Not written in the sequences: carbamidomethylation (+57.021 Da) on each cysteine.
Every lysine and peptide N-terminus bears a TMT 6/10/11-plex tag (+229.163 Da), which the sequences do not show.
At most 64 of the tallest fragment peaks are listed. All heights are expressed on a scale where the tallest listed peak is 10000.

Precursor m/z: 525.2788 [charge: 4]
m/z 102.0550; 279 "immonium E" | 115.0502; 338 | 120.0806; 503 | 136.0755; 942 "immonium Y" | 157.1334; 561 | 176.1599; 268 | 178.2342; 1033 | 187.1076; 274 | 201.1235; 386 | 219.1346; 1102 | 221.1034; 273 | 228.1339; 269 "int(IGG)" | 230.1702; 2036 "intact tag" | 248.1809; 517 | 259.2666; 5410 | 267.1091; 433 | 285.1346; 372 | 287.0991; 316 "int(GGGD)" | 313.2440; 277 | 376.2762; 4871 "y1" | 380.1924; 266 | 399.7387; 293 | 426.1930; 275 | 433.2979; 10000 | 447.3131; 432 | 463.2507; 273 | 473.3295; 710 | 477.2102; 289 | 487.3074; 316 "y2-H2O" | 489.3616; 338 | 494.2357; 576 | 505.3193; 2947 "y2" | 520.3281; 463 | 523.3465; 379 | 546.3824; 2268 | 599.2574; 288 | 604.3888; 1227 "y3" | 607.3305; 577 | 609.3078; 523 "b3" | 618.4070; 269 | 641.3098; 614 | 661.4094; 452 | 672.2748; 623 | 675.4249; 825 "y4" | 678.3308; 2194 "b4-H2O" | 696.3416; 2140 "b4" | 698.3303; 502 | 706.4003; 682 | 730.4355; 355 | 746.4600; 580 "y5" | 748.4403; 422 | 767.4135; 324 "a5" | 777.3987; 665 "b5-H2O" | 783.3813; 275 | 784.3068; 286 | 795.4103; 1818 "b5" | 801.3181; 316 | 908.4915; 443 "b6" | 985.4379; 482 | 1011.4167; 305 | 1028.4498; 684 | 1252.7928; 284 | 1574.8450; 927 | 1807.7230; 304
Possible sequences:
1) DTYSVIGGGDSAAAVEK, fairly high
Elemental formula: C85[13C]8H150N20[15N]2O32
Calculated mass: 2097.0996 Da
Precursor mass error: -6.4 ppm
Intensity explained: 38%
Backbone bonds with an ion: 9 of 16
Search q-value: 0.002
Taxon: Bacillus subtilis
Observed mass: 2097.086 Da

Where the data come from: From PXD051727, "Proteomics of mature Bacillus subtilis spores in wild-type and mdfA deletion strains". Species sampled: Bacillus subtilis PY79. Sample conditions: strain: PY79; material: mature spores; extract: high pH reversed-phase peptide fraction; fraction: 2. The proteins underwent trypsin digestion. Instrument of acquisition: Orbitrap Fusion.